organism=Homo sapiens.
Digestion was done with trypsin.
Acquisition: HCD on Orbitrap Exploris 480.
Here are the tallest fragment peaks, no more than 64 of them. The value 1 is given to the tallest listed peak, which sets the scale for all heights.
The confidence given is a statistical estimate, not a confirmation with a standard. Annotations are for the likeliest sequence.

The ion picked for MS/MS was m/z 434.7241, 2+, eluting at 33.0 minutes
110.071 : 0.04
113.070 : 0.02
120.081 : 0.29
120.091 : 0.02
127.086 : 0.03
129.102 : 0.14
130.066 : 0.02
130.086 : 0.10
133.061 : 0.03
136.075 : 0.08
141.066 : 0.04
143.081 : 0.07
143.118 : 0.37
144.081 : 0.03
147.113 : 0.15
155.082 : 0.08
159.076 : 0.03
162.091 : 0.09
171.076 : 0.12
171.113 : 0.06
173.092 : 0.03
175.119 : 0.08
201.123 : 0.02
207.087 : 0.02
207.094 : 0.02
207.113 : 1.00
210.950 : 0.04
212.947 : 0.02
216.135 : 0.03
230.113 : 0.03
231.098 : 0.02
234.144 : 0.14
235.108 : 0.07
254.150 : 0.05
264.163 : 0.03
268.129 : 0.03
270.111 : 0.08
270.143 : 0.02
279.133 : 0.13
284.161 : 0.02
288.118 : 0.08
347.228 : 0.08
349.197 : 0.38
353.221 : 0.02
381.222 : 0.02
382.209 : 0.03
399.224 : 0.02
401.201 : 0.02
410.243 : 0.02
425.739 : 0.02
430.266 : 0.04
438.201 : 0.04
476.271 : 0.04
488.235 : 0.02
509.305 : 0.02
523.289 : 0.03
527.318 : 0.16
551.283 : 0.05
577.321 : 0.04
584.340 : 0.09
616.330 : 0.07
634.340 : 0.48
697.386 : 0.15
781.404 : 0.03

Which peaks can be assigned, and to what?
147.113 (y1+) | 234.144 (y2+) | 347.228 (y3+) | 476.271 (y4+) | 577.321 (y5+) | 634.340 (y6+) | 781.404 (y7+) | 235.108 (b2+) | 129.102 (y1-H2O+) | 130.086 (y1-NH3+) | 216.135 (y2-H2O+) | 616.330 (y6-H2O+) | 207.113 (a2+) | 141.066 (internal GT-H2O) | 159.076 (internal GT) | 201.123 (internal LS) | 231.098 (internal TE) | 288.118 (internal GTE) | 401.201 (internal GTEL) | 120.081 (imm. F)

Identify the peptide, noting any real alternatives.
SFGTELSK 0.99

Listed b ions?
b2.

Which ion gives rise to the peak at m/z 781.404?
m/z 781.404 is labelled y7+, which refers to the last 7 residues (FGTELSK), charge 1+.

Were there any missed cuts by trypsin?
No, none.